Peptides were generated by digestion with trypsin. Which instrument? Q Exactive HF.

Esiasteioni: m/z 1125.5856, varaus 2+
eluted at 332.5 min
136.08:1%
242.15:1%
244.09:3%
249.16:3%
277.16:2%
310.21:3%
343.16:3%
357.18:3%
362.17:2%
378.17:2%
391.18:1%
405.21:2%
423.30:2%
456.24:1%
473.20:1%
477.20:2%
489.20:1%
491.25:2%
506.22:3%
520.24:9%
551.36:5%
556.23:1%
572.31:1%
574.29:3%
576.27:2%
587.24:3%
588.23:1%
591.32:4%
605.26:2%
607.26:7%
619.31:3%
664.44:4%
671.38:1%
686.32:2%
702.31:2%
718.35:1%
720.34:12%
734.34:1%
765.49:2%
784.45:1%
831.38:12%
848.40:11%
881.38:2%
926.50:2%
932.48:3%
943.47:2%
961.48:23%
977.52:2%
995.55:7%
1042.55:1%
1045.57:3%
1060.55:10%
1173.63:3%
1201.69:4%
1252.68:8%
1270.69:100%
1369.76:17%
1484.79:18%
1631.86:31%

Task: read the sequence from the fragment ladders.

The precursor, m/z 1125.5856 with charge state 2+, has neutral mass 2249.157 Da.

y ladder, starting at 19.018 for water plus a proton, read from the C-terminus:
y? 391.18: +372.16 = perhaps W + W
y? 607.26: +216.08 = a gap that could be D + T, or E + S
y? 720.34: +113.08 = L/I
y? 848.40: +128.06 = Q
y? 961.48: +113.08 = L/I
y? 1060.55: +99.07 = V
y? 1173.63: +113.08 = L/I
y? 1270.69: +97.06 = P
y? 1369.76: +99.07 = V
y? 1484.79: +115.03 = D
y? 1631.86: +147.07 = F
Step from the last y ion to MH+: 618.30 = a gap that this step does not resolve

Stepping through the b ions from the N-terminus, beginning from a proton (1.007):
b2 277.16: +276.15 = a gap that could be L/I + Y
b3 405.21: +128.05 = Q
b4 520.24: +115.03 = D
b5 619.31: +99.07 = V

That gives <gap 276.15>QDVFDVPLVLQL<gap 216.08><gap 372.16>; these steps do not settle the rest. Read L as L or I.

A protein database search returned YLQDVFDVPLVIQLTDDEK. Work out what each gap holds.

Gap 276.15 -> YL (276.147)
Gap 216.08 -> TD (216.075)
Gap 372.16 -> DEK (372.164)
Peptide mass: 2249.147 Da (calculated).

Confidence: 99%
Peak assignments: 1270.69: y(11), 1631.86: y(14), 961.48: y(8), 1484.79: y(13), 1369.76: y(12), 720.34: y(6), 831.38: y(7)-NH3, 848.40: y(7), 1060.55: y(9), 520.24: b(4), 1252.68: y(11)-H2O, 607.26: y(5), 551.36: int(PLVIQ), 664.44: int(PLVIQL), 591.32: a(5), 1173.63: y(10), 249.16: a(2), 619.31: b(5), 357.18: int(LQD), 343.16: int(QDV), 310.21: int(VPL), 244.09: int(QD), 362.17: int(DVF), 405.21: b(3), 423.30: int(PLVI), 277.16: b(2), 477.20: int(DVFD), 943.47: y(8)-H2O, 1042.55: y(9)-H2O, 242.15: int(LQ), 391.18: y(3), 456.24: int(LQDV), 136.08: imm Y